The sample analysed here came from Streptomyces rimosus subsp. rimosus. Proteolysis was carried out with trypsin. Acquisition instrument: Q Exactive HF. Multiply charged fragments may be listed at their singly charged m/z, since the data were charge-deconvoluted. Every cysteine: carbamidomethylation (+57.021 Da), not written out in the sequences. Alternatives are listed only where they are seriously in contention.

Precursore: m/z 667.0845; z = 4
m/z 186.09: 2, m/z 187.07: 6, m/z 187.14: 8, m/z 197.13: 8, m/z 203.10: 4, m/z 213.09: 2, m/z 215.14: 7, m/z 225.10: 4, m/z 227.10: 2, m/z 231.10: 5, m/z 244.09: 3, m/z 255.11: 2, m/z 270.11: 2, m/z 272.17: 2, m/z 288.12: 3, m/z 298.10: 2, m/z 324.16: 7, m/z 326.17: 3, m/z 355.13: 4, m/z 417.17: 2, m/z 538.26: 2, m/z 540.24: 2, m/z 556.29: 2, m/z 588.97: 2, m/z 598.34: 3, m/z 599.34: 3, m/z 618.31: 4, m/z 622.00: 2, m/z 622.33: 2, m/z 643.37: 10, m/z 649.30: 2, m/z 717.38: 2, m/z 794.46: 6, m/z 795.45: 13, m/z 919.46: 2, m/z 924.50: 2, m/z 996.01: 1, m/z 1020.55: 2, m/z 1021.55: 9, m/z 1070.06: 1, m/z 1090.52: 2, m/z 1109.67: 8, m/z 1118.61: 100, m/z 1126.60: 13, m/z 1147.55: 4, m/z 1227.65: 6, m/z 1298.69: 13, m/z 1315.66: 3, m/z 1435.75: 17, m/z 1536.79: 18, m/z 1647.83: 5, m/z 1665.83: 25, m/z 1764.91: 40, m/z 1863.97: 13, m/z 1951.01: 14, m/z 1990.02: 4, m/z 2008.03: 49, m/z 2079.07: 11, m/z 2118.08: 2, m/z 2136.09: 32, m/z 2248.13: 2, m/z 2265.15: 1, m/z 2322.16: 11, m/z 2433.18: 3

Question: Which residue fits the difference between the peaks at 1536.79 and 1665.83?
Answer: Gap 129.04: glutamate (E), residue mass 129.04.

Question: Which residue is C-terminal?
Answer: Arginine (R).

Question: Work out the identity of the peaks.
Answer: y2 +PR = 272.17, y6 = 643.37, y11 = 1126.60, y12 +T = 1227.65, y13 +A = 1298.69, y14 +H = 1435.75, y15 +T = 1536.79, y16 +E = 1665.83, y17 +V = 1764.91, y17(3+) = 588.97, y18 +V = 1863.97, y18(3+) = 622.00, y19 +S = 1951.01, y20 +G = 2008.03, y21 +A = 2079.07, y22 +G = 2136.09, y23 +E = 2265.15, y24 +G = 2322.16, b2 +IT = 215.14, y16-H2O = 1647.83, y20-H2O = 1990.02, y22-H2O = 2118.08, y25-H2O = 2433.18, b2-H2O = 197.13, b3-H2O = 326.17, a2 = 187.14, internal GAG = 186.09, internal EG = 187.07, internal TE-CO = 203.10, internal TE-H2O = 213.09, internal TE = 231.10, internal GEG = 244.09, internal TEG-H2O = 270.11, internal TEG = 288.12, internal TEGE = 417.17

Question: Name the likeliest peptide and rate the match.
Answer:
1) ITEGEGAGSVVETHATPLGTDASGRPR, probability 99%

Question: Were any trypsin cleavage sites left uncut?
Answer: It has none.

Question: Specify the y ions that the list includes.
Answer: y2, y6, y11, y12, y13, y14, y15, y16, y17, y18, y19, y20, y21, y22, y23 and y24.

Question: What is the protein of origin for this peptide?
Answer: 15-cis-phytoene synthase (crtB1, A0ABY3YS09), residues 565 to 591.

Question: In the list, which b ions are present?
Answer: b2.